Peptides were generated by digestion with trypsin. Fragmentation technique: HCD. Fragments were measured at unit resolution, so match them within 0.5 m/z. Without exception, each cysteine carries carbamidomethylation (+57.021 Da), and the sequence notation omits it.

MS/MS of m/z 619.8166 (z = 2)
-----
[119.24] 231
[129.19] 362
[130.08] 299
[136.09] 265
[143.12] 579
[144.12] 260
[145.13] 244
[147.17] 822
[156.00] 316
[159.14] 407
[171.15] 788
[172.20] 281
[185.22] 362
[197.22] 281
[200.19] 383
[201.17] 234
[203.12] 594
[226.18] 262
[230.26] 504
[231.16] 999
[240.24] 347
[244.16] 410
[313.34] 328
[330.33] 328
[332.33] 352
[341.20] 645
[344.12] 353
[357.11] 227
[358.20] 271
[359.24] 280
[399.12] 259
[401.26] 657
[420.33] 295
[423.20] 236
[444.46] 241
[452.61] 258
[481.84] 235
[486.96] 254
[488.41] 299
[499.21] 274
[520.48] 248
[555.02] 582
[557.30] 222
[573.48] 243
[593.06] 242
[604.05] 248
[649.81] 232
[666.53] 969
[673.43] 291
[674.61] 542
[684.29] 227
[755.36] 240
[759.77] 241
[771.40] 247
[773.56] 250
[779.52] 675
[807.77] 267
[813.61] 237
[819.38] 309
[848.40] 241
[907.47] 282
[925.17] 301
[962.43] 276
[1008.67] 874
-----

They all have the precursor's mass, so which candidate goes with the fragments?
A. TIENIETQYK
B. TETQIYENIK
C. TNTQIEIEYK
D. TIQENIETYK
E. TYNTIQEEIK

Answer: B (TETQIYENIK).

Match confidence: 99%
Peaks accounted for: 129.19 y1-18 | 136.09 immonium Y | 147.17 y1 | 203.12 a2 | 231.16 b2 | 332.33 b3 | 573.48 b5 | 666.53 y5 | 779.52 y6 | 848.40 b7-17 | 907.47 y7 | 962.43 b8-17 | 1008.67 y8